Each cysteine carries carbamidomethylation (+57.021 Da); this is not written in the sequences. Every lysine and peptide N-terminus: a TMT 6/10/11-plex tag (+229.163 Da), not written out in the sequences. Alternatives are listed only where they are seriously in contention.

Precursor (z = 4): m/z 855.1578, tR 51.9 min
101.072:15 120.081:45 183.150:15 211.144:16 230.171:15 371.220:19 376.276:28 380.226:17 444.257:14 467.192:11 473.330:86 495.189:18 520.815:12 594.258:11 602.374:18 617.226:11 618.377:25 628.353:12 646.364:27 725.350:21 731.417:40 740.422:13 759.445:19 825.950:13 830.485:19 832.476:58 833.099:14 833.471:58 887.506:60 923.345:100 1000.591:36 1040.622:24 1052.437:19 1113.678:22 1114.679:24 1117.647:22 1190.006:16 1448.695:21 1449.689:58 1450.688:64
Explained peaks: y1 +K 376.28, y2 +P 473.33, y3 +E 602.37, y4 +E 731.42, y5 +V 830.49, y7 +PL 1040.62, y7²⁺ 520.82, y12²⁺ 825.95, imm Q 101.07, imm F 120.08, whole tag 230.17
Putative IDs: {"CCAEGDPPACYGTVLAEFQPLVEEPK and a sodium ion in place of a proton (+21.982 Da), position not fixed by the fragments": "40%"}
Observed mass: 3416.602 Da

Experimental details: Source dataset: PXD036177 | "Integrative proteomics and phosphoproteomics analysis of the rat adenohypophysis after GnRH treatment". Taxonomy: Rattus norvegicus. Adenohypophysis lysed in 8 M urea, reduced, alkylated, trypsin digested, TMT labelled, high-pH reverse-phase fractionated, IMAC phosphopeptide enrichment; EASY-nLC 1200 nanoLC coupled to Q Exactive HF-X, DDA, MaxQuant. Sample conditions: material: adenohypophysis; multiplexed conditions: negative control and GnRH (gonadorelin) treated. Cleavage enzyme: trypsin. Precursors were fragmented using HCD.